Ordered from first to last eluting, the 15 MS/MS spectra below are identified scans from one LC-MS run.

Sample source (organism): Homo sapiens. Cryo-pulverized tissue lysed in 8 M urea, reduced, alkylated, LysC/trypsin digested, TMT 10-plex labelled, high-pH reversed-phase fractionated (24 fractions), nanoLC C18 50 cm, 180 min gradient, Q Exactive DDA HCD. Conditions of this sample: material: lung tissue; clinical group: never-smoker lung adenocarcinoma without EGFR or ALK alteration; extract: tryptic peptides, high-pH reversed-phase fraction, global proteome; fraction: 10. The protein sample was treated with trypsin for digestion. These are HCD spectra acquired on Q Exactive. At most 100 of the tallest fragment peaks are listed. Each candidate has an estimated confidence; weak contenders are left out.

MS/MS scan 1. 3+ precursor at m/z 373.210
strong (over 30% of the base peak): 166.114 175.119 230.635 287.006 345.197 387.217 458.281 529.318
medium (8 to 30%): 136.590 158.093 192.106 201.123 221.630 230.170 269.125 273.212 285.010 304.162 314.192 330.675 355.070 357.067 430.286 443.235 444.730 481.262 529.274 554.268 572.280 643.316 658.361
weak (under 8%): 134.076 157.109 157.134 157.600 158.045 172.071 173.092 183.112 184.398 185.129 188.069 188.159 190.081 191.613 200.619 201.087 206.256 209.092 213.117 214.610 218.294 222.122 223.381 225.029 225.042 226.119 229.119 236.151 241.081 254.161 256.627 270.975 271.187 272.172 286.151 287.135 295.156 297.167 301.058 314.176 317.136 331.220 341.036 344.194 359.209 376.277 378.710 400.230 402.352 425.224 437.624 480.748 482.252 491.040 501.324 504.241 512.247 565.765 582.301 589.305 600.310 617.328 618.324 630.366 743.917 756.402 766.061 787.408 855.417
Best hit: [TMT6plex]-DLAEERR
Confidence: 99%
Mods: a TMT 6/10/11-plex tag on the N-terminus | Theoretical neutral mass: 1116.6090 Da
Peaks accounted for: y1-H2O 157.109; int(LA-CO) 157.134; y2-NH3++ 157.600; y1-NH3 158.093; y2++ 166.114; int(AE-CO) 173.092; y1 175.119; int(LA) 185.129; int(AE) 201.087; y3-H2O++ 221.630; y3-NH3++ 222.122; cleaved tag 230.170; y3++ 230.635; y4-H2O++ 286.151; y4++ 295.156; y2-NH3 314.192; y5++ 330.675; y2 331.220; b1 345.197; y6++ 387.217; a2 430.286; y3-NH3 443.235; b2 458.281; a3 501.324; b3 529.318; y4-NH3 572.280; y4 589.305; a4 630.366; y5-NH3 643.316; b4 658.361; y6-NH3 756.402; b5 787.408

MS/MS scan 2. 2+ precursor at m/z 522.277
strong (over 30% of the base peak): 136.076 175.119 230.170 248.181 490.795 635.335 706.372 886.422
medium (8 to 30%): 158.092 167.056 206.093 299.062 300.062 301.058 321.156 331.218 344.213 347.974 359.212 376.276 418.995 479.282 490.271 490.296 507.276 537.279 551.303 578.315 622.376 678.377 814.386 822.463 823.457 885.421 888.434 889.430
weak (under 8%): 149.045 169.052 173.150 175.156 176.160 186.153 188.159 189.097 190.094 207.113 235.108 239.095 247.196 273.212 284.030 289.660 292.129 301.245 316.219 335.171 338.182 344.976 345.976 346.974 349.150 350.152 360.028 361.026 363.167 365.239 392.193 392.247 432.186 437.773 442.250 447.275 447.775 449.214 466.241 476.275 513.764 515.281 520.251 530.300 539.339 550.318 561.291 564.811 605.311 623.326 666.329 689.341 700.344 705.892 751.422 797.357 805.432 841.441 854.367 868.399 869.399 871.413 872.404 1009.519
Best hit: [TMT6plex]-NYAGAYR
Confidence: 99%
Mods: a TMT 6/10/11-plex tag on the N-terminus | Theoretical neutral mass: 1042.5399 Da
Peaks accounted for: Y immonium 136.076; y1-NH3 158.092; y1 175.119; cleaved tag 230.170; int(YAG) 292.129; a1 316.219; y2-NH3 321.156; y2 338.182; b1 344.213; int(YAGA) 363.167; y3-NH3 392.193; y4-NH3 449.214; y4 466.241; a2 479.282; b2 507.276; precursor-NH3++ 513.764; y5-NH3 520.251; y5 537.279; a3 550.318; b3-NH3 561.291; b3 578.315; b4 635.335; a5 678.377; b5-NH3 689.341; y6 700.344; b5 706.372

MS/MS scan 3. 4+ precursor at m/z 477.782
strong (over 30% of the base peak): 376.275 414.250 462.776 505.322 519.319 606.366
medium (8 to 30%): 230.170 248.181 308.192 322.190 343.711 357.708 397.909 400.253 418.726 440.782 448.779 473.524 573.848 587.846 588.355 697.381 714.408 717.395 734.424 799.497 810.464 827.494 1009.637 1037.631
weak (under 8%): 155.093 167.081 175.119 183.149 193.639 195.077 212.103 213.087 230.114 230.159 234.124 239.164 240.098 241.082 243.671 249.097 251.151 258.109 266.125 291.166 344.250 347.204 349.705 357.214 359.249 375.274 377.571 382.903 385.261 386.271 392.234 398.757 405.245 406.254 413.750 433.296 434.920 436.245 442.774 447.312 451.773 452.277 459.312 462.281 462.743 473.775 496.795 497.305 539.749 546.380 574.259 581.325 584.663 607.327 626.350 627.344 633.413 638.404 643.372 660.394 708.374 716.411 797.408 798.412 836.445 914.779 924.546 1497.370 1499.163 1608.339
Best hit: [TMT6plex]-RQEALPLHQETK[TMT6plex]
Confidence: 99%
Mods: a TMT 6/10/11-plex tag on the N-terminus and a TMT 6/10/11-plex tag on K12 | Theoretical neutral mass: 1907.0994 Da
Peaks accounted for: b1++ 193.639; int(QE-CO) 230.114; y2-H2O++ 230.159; cleaved tag 230.170; y2++ 239.164; int(QE-H2O) 240.098; int(LH) 251.151; int(QE) 258.109; int(HQ) 266.125; y5+++ 291.166; b3++ 322.190; b4++ 357.708; y1-NH3 359.249; y1 376.275; b1 386.271; b8+++ 392.234; b5-H2O++ 405.245; b5++ 414.250; b9+++ 434.920; y5++ 436.245; y2-H2O 459.312; b6++ 462.776; precursor-NH3++++ 473.524; precursor-NH3++++ 13C 473.775; b2-NH3 497.305; b7++ 519.319; b8++ 587.846; y3-H2O 588.355; y3 606.366; b3-NH3 626.350; b3 643.372; b4-NH3 697.381; b4 714.408; y4-H2O 716.411; y4-NH3 717.395; y4 734.424; a5 799.497; b5-NH3 810.464; b5 827.494; b6 924.546; a7 1009.637; b7 1037.631

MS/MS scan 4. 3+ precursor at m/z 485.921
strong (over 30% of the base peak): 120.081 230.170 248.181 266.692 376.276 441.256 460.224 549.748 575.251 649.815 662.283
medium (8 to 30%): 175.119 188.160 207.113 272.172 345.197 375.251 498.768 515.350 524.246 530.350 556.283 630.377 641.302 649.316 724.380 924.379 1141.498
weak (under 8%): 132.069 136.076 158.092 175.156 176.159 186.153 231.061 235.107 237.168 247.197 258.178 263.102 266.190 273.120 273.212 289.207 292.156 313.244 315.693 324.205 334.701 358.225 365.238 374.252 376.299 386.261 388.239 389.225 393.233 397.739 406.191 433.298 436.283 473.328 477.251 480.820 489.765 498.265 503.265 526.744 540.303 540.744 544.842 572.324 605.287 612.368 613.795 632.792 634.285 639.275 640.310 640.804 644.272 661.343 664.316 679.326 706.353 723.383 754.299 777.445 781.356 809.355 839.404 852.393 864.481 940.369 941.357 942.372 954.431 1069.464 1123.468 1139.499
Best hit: [TMT6plex]-DDDSFDRK[TMT6plex]
Confidence: 99%
Mods: a TMT 6/10/11-plex tag on the N-terminus and a TMT 6/10/11-plex tag on K8 | Theoretical neutral mass: 1454.7407 Da
Peaks accounted for: F immonium 120.081; int(SF-CO) 207.113; cleaved tag 230.170; int(DD) 231.061; int(SF) 235.107; y2-NH3++ 258.178; int(FD) 263.102; y2++ 266.692; y3-NH3++ 315.693; y3++ 324.205; b1 345.197; y1 376.276; y4-NH3++ 389.225; y4++ 397.739; y5++ 441.256; b2 460.224; y6-H2O++ 489.765; y6++ 498.768; y2-NH3 515.350; b7++ 540.744; y7++ 556.283; b3 575.251; y3-NH3 630.377; a4 634.285; b4-H2O 644.272; b4 662.283; y4-NH3 777.445; a5 781.356; b5 809.355; y5-NH3 864.481; b6 924.379

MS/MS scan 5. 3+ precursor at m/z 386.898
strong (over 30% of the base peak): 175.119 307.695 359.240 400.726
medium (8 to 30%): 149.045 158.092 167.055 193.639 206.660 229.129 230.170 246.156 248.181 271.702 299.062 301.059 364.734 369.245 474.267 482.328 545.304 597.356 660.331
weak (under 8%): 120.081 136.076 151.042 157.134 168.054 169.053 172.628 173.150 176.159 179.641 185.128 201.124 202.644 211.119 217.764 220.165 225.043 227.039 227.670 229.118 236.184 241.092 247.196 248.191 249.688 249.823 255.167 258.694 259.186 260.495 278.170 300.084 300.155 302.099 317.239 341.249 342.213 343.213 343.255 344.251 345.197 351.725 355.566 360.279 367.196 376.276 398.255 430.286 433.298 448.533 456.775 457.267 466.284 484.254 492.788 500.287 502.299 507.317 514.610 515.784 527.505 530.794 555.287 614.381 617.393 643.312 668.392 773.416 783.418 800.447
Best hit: [TMT6plex]-RLDADLAR
Confidence: 99%
Mods: a TMT 6/10/11-plex tag on the N-terminus | Theoretical neutral mass: 1157.6720 Da
Peaks accounted for: int(LA-CO) 157.134; y1-NH3 158.092; y1 175.119; int(LA) 185.128; b1++ 193.639; int(LD-CO) 201.124; int(LD) 229.118; y2-NH3 229.129; cleaved tag 230.170; y2 246.156; int(LDA) 300.155; int(DAD) 302.099; b3++ 307.695; y3-NH3 342.213; b4++ 343.213; y3 359.240; b5++ 400.726; b6++ 457.267; y4 474.267; b2-NH3 482.328; b7++ 492.788; y5 545.304; b3-NH3 597.356; b3 614.381; y6 660.331; b4-NH3 668.392; y7 773.416; b5-NH3 783.418; b5 800.447

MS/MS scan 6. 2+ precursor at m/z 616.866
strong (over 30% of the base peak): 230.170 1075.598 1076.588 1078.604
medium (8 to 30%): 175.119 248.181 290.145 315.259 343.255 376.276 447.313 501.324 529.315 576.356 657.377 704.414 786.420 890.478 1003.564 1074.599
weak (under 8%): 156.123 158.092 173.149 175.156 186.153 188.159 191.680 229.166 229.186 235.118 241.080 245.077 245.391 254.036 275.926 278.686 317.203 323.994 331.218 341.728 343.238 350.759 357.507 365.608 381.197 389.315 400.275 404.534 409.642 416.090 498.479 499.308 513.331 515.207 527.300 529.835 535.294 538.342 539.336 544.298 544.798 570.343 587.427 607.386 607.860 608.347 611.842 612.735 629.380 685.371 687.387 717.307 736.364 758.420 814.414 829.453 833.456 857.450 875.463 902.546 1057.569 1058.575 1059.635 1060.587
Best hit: [TMT6plex]-LGEQEAK[TMT6plex]
Confidence: 99%
Mods: a TMT 6/10/11-plex tag on the N-terminus and a TMT 6/10/11-plex tag on K7 | Theoretical neutral mass: 1231.7178 Da
Peaks accounted for: cleaved tag 230.170; a1 315.259; b1 343.255; y1 376.276; b2 400.275; y2 447.313; a3 501.324; b3 529.315; y3 576.356; precursor-H2O++ 607.860; precursor-NH3++ 608.347; a4 629.380; b4 657.377; y4-NH3 687.387; y4 704.414; a5 758.420; b5 786.420; y5 833.456; b6 857.450; y6 890.478

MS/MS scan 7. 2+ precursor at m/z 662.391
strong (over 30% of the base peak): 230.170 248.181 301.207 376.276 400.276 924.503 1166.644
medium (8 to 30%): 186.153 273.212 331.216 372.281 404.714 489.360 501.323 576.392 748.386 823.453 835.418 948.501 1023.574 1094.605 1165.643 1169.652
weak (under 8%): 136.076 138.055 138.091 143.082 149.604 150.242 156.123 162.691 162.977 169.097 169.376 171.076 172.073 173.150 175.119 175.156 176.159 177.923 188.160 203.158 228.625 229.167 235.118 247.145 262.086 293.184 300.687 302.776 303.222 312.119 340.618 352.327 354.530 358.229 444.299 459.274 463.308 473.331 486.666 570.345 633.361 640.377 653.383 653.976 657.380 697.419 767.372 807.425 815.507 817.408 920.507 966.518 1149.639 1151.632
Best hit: [TMT6plex]-AVTC[Carbamidomethyl]SSIK[TMT6plex]
Confidence: 99%
Mods: a TMT 6/10/11-plex tag on the N-terminus, carbamidomethylation on C4 and a TMT 6/10/11-plex tag on K8 | Theoretical neutral mass: 1322.7634 Da
Peaks accounted for: cleaved tag 230.170; int(TC[Carbamidomethyl]) 262.086; a1 273.212; b1 301.207; a2 372.281; y1 376.276; b2 400.276; a3 473.331; y2 489.360; b3 501.323; y3 576.392; precursor-H2O++ 653.383; b5 748.386; a6 807.425; b6-H2O 817.408; y5 823.453; b6 835.418; a7 920.507; y6 924.503; b7 948.501; y7 1023.574

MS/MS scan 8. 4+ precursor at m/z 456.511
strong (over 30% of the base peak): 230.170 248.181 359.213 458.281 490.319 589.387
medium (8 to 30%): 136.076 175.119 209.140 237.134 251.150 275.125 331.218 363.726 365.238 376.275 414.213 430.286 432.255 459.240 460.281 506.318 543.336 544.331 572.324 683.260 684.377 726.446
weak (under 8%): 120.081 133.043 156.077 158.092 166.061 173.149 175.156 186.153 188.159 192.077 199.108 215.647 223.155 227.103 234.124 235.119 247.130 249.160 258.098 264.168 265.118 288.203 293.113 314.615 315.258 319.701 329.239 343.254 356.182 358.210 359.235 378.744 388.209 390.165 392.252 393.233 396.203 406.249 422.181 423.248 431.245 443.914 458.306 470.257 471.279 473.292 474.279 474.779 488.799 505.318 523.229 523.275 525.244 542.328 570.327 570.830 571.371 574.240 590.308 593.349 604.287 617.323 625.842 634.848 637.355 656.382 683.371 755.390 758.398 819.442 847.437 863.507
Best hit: [TMT6plex]-EVPEYLHHVNK[TMT6plex]
Confidence: 99%
Mods: a TMT 6/10/11-plex tag on the N-terminus and a TMT 6/10/11-plex tag on K11 | Theoretical neutral mass: 1822.0143 Da
Peaks accounted for: Y immonium 136.076; int(PE-CO) 199.108; int(HV-CO) 209.140; int(LH-CO) 223.155; int(PE) 227.103; cleaved tag 230.170; int(HV) 237.134; int(HH-CO) 247.130; int(LH) 251.150; int(EY-CO) 265.118; int(HH) 275.125; int(EY) 293.113; a1 331.218; b1 359.213; y4++ 363.726; y1 376.275; int(LHH) 388.209; int(PEY) 390.165; int(YLH) 414.213; a2 430.286; y5++ 432.255; b2 458.281; y2-NH3 473.292; y6++ 488.799; y2 490.319; y7++ 570.327; y7++ 13C 570.830; y3 589.387; y8-H2O++ 625.842; y8++ 634.848; a4 656.382; y9++ 683.371; b4 684.377; y4 726.446; a5 819.442; b5 847.437; y5 863.507

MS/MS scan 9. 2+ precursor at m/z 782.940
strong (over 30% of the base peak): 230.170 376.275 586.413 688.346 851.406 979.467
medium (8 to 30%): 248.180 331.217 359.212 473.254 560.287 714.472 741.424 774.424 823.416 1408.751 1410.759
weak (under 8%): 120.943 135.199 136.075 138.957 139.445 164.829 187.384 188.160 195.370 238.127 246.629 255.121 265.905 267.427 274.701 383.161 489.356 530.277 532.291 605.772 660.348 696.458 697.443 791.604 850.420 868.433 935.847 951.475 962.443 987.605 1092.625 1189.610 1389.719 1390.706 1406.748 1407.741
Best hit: [TMT6plex]-ENSQYQPIK[TMT6plex]
Confidence: 99%
Mods: a TMT 6/10/11-plex tag on the N-terminus and a TMT 6/10/11-plex tag on K9 | Theoretical neutral mass: 1563.8663 Da
Peaks accounted for: Y immonium 136.075; cleaved tag 230.170; a1 331.217; b1 359.212; y1 376.275; b2 473.254; y2 489.356; a3 532.291; b3 560.287; y3 586.413; a4 660.348; b4 688.346; y4-H2O 696.458; y4-NH3 697.443; y4 714.472; precursor-NH3++ 774.424; a5 823.416; b5 851.406; a6 951.475; b6-NH3 962.443; b6 979.467; y7 1092.625; b8 1189.610

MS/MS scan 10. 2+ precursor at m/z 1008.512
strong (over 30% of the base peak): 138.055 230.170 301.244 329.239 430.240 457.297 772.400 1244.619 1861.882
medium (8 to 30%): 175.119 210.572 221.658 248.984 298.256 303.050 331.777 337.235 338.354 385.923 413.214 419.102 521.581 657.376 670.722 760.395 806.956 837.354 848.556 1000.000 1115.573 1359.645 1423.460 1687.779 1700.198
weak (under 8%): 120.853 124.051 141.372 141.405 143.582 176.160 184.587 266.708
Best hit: [TMT6plex]-VQAEDEANGLQTTPASR
Confidence: 99%
Mods: a TMT 6/10/11-plex tag on the N-terminus | Theoretical neutral mass: 2015.0123 Da
Peaks accounted for: y1 175.119; cleaved tag 230.170; a1 301.244; b1 329.239; y4-NH3 413.214; y4 430.240; b2 457.297; b4 657.376; y7 760.395; b5 772.400; precursor-NH3++ 1000.000; y11 1115.573; y12 1244.619; y13 1359.645; y16 1687.779

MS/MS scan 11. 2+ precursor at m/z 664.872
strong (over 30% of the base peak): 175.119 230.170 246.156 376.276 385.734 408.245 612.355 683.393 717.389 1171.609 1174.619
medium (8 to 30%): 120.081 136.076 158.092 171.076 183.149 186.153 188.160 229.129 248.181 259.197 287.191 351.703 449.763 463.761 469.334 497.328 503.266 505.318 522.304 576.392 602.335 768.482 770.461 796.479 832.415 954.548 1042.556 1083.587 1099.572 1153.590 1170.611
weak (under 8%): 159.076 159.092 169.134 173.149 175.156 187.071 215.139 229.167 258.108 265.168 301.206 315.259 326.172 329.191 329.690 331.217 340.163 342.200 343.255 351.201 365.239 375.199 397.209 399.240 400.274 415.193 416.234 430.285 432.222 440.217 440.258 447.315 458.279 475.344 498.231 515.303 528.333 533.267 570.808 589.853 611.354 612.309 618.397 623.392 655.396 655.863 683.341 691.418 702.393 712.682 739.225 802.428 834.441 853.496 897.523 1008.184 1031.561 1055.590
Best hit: [TMT6plex]-GPIDAITGEAR
Confidence: 99%
Mods: a TMT 6/10/11-plex tag on the N-terminus | Theoretical neutral mass: 1327.7299 Da
Peaks accounted for: y1-NH3 158.092; int(TG) 159.076; y1 175.119; int(DA) 187.071; int(IT) 215.139; y2-NH3 229.129; cleaved tag 230.170; y2 246.156; int(GEA) 258.108; a1 259.197; b1 287.191; int(PID) 326.172; y3 375.199; int(PIDA) 397.209; y4-NH3 415.193; y4 432.222; a3 469.334; b3 497.328; y5 533.267; b4 612.355; a5 655.396; precursor-H2O++ 655.863; b5 683.393; y7 717.389; a6 768.482; b6 796.479; y8 832.415; b7 897.523; b8 954.548; y10 1042.556; a9 1055.590; b9 1083.587

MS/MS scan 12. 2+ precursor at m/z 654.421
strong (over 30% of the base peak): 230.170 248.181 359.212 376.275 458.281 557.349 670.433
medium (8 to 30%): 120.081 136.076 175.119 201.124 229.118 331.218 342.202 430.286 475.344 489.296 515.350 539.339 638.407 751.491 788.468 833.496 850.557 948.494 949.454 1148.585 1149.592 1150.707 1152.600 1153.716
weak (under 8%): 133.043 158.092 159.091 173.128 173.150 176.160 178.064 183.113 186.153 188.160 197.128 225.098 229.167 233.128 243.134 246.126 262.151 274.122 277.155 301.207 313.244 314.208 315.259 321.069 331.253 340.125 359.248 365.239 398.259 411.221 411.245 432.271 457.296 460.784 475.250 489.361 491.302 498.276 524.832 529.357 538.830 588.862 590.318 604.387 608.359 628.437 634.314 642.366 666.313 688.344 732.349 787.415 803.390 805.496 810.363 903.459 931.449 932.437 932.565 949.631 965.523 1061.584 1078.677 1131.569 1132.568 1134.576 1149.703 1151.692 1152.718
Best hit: [TMT6plex]-EVVLYVK[TMT6plex]
Confidence: 99%
Mods: a TMT 6/10/11-plex tag on the N-terminus and a TMT 6/10/11-plex tag on K7 | Theoretical neutral mass: 1306.8266 Da
Peaks accounted for: Y immonium 136.076; cleaved tag 230.170; int(LY) 277.155; a1 331.218; b1 359.212; y1-NH3 359.248; y1 376.275; a2 430.286; b2 458.281; y2 475.344; a3 529.357; b3-H2O 539.339; b3 557.349; y3 638.407; b4 670.433; y4 751.491; a5 805.496; b5 833.496; y5 850.557; b6 932.565; y6 949.631

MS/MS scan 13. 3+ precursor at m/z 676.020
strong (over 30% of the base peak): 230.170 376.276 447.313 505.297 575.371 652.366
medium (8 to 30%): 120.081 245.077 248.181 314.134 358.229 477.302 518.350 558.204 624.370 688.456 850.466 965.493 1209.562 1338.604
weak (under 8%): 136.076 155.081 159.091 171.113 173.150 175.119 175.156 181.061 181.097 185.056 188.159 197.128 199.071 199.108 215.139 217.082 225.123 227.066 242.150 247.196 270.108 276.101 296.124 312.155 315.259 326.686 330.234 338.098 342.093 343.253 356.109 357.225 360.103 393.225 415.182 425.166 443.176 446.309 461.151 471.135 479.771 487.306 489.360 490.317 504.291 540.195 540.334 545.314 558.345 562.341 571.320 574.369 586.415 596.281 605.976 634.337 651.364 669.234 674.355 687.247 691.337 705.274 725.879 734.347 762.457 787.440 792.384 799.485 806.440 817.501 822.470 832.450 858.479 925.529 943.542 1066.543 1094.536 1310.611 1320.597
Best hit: [TMT6plex]-QFFPTDEDEIGAAK[TMT6plex]
Confidence: 99%
Mods: a TMT 6/10/11-plex tag on the N-terminus and a TMT 6/10/11-plex tag on K14 | Theoretical neutral mass: 2025.0461 Da
Peaks accounted for: F immonium 120.081; int(IG) 171.113; int(PT-H2O) 181.097; int(TD-H2O) 199.071; int(PT) 199.108; int(TD) 217.082; int(DE-H2O) 227.066; cleaved tag 230.170; int(IGA) 242.150; int(DE) 245.077; int(PTD-H2O) 296.124; int(PTD) 314.134; a1 330.234; int(DED-H2O) 342.093; b1 358.229; int(DED) 360.103; y1 376.276; int(DEIG) 415.182; int(PTDE) 443.176; y2 447.313; int(TDED) 461.151; a2 477.302; b2 505.297; y3 518.350; int(PTDED) 558.204; y4-NH3 558.345; y4 575.371; a3 624.370; b3 652.366; int(PTDEDE) 687.247; y5 688.456; y6-H2O 799.485; y6 817.501; a5 822.470; b5-H2O 832.450; b5 850.466; b6 965.493; a7 1066.543; b7 1094.536; b8 1209.562; a9 1310.611; b9-H2O 1320.597; b9 1338.604

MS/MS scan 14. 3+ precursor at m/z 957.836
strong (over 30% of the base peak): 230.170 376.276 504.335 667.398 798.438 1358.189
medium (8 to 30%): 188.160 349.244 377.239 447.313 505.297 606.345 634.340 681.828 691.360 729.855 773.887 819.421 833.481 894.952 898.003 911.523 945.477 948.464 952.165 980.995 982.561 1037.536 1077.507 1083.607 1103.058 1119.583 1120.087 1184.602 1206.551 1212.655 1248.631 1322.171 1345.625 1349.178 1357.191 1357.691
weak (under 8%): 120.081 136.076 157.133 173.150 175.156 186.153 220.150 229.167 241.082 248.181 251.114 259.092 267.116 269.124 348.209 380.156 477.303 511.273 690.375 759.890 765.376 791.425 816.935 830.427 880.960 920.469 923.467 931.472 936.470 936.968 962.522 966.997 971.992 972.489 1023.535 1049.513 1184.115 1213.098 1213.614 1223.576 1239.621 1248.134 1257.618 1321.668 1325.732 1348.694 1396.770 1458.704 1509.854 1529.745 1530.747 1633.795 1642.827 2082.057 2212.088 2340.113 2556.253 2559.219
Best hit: [TMT6plex]-FQEGQEEERLALETALMYGAK[TMT6plex]
Confidence: 99%
Mods: a TMT 6/10/11-plex tag on the N-terminus and a TMT 6/10/11-plex tag on K21 | Theoretical neutral mass: 2870.4890 Da
Peaks accounted for: F immonium 120.081; Y immonium 136.076; cleaved tag 230.170; int(EE-H2O) 241.082; int(EE) 259.092; a1 349.244; y1 376.276; b1 377.239; y2 447.313; a2 477.303; y3 504.335; b2 505.297; a3 606.345; b3 634.340; y4 667.398; b9++ 681.828; y11-NH3++ 690.375; b4 691.360; b10-NH3++ 729.855; b11-NH3++ 765.376; b11++ 773.887; a5 791.425; y5 798.438; b5 819.421; b12++ 830.427; y13++ 833.481; b13++ 894.952; y14++ 898.003; y6 911.523; a6 920.469; b14-H2O++ 936.470; b14-NH3++ 936.968; b14++ 945.477; b6 948.464; precursor-NH3+++ 952.165; y15++ 962.522; b15-H2O++ 971.992; b15-NH3++ 972.489; b15++ 980.995; y7 982.561; b16++ 1037.536; a7 1049.513; b7 1077.507; y8 1083.607; b17++ 1103.058; y18++ 1119.583; y18++ 13C 1120.087; y19++ 1184.115; b8 1206.551; y9 1212.655; b19++ 1213.098; b20-H2O++ 1239.621; y20++ 1248.134; y20++ 13C 1248.631; y10 1325.732; b9-NH3 1345.625; y11 1396.770; b10-NH3 1458.704; y12 1509.854; b11-NH3 1529.745; b11-NH3 13C 1530.747; b12-NH3 1642.827

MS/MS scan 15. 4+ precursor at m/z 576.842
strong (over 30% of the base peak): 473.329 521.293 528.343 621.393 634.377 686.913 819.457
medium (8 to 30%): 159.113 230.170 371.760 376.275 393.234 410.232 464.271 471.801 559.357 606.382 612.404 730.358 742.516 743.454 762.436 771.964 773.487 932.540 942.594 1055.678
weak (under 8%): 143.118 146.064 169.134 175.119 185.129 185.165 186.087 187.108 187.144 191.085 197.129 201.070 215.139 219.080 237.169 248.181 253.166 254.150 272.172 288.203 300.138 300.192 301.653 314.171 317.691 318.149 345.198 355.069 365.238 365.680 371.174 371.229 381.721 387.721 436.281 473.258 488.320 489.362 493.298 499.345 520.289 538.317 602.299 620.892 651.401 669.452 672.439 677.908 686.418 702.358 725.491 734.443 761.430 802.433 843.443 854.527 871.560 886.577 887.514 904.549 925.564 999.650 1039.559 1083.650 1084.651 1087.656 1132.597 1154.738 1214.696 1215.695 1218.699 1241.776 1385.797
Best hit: [TMT6plex]-YAGLQGLMSVLAEIRPK[TMT6plex]
Confidence: 99%
Mods: a TMT 6/10/11-plex tag on the N-terminus and a TMT 6/10/11-plex tag on K17 | Theoretical neutral mass: 2303.3441 Da
Peaks accounted for: int(SV-CO) 159.113; int(LA) 185.129; int(QG) 186.087; int(SV) 187.108; int(MS-CO) 191.085; int(MS-H2O) 201.070; int(MS) 219.080; cleaved tag 230.170; y2++ 237.169; int(MSV-H2O) 300.138; int(SVL) 300.192; int(LAE) 314.171; int(MSV) 318.149; a1 365.238; int(SVLA) 371.229; y4++ 371.760; y1 376.275; b1 393.234; y5++ 436.281; b2 464.271; y6++ 471.801; y2 473.329; a3 493.298; b3 521.293; y7++ 528.343; a4 606.382; y3-NH3 612.404; y9++ 621.393; b4 634.377; y10-H2O++ 677.908; y10++ 686.913; y4-NH3 725.491; y11-H2O++ 734.443; y4 742.516; y11++ 743.454; b5 762.436; y12++ 771.964; b6-NH3 802.433; b6 819.457; y5-NH3 854.527; y5 871.560; a7 904.549; y6-NH3 925.564; b7 932.540; y6 942.594; y7 1055.678; b9-H2O 1132.597; y8 1154.738; y9 1241.776